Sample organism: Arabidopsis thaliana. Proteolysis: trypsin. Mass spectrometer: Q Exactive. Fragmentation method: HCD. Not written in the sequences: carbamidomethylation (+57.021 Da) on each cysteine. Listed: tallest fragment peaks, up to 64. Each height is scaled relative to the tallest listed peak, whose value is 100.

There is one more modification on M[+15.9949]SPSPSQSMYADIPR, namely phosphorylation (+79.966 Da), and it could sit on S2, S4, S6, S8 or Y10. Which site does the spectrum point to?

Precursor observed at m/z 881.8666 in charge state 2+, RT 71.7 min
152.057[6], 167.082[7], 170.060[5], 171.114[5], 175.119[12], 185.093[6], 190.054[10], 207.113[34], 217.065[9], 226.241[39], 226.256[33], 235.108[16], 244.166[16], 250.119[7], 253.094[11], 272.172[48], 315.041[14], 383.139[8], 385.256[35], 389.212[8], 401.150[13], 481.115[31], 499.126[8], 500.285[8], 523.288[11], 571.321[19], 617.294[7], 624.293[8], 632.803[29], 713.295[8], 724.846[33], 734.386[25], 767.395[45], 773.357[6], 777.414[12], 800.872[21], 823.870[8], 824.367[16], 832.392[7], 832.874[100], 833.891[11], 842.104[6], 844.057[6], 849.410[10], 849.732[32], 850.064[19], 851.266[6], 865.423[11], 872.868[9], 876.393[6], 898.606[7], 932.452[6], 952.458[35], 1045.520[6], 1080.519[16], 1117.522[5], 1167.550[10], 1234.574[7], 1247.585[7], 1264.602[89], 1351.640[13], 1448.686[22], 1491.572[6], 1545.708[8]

b2 at 315.041, y13++ at 724.846 and y13 at 1448.686 will fit S2 but will not fit S4. A modification at S2 accounts for y11++ at 632.803, y13++ at 724.846 and y11 at 1264.602, whereas one at S6 does not. Modification at S2 explains y13++ at 724.846, y8 at 952.458 and y11 at 1264.602; modification at S8 does not. The modification is on S2: M[+15.9949]S[+79.9663]PSPSQSMYADIPR.

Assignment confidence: very strong
Peak annotations: int(PS-H2O) 167.082, y1 175.119, int(PS) 185.093, int(YA-CO) 207.113, b2-H3PO4 217.065, int(YA) 235.108, y2 272.172, b2 315.041, y3 385.256, b4-H3PO4 401.150, b4-H2O 481.115, b4 499.126, y4 500.285, y5 571.321, y11-NH3++ 624.293, y11++ 632.803, b7-H3PO4 713.295, y13++ 724.846, y6 734.386, parent-H3PO4++ 832.874, y7 865.423, y8 952.458, y9 1080.519, y10 1167.550, y11-NH3 1247.585, y11 1264.602, y12 1351.640, y13 1448.686